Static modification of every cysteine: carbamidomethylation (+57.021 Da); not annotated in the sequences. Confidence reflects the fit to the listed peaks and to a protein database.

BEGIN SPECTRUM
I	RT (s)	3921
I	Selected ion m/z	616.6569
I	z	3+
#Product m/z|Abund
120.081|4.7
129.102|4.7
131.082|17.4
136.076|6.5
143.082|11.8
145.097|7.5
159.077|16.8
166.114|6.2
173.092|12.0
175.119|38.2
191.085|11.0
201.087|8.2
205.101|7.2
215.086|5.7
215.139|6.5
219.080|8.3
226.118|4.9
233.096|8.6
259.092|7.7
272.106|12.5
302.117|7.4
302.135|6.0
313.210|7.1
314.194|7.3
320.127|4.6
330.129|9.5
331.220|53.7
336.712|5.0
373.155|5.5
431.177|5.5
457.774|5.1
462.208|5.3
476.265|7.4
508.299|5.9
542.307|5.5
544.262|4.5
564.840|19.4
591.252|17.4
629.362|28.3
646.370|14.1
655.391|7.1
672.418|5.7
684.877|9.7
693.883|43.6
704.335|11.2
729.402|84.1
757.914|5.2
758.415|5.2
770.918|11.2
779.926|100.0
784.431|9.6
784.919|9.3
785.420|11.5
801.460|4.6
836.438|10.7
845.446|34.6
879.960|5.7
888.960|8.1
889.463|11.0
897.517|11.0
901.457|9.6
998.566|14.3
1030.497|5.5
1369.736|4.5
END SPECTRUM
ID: ASMTAEELTLEILDRR (99%)
PTMs: none | Formula: C77H134N22O28S | Calculated mass: 1846.9459 Da | Mass error: +1.6 ppm | Explained intensity: 84% | Bonds covered: 13 of 15 | Observed mass: 1846.949 Da | Order not fixed by the main ion series: I12-D14
Peak assignments: y_1 175.119, y_2 331.220, y_2^2 166.114, y_5 672.418, y_5^2 336.712, y_6 801.460, y_7^2 457.774, y_8^2 508.299, y_9^2 564.840, y_10^2 629.362, y_11^2 693.883, y_12^2 729.402, y_13^2 779.926, y_14^2 845.446, y_15^2 888.960, b_2 159.077, y_2-H2O 313.210, y_2-NH3 314.194, y_4-NH3 542.307, y_5-NH3 655.391, y_6-NH3 784.431, y_7-NH3 897.517, y_8-NH3 998.566, y_11-NH3 1369.736, y_11-H2O^2 684.877, y_13-H2O^2 770.918, y_14-H2O^2 836.438, y_15-H2O^2 879.960, b_3-H2O 272.106, b_4-H2O 373.155, a_2 131.082, int TA-CO 145.097, int TA 173.092, int SM-CO 191.085, int AE 201.087, int MT-CO 205.101, int MT-H2O 215.086, int LT 215.139, int SM 219.080, int MT 233.096, int EE 259.092, int SMT-H2O 302.117, int TAE 302.135, int SMT 320.127, int AEE 330.129, int TAEE 431.177, y_15^2+i 889.463

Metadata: The origin of the sample is Homo sapiens. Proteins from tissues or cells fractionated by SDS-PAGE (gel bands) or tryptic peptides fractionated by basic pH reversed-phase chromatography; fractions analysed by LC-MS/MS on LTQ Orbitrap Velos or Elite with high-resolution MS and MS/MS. Conditions of this sample: clinical group: histologically normal; time: adult; material: CD4+ T cells; extract: basic reversed-phase peptide fractionation; method: basic reversed-phase fractionation, LTQ Orbitrap Elite; fraction: 10. Fragmentation | HCD.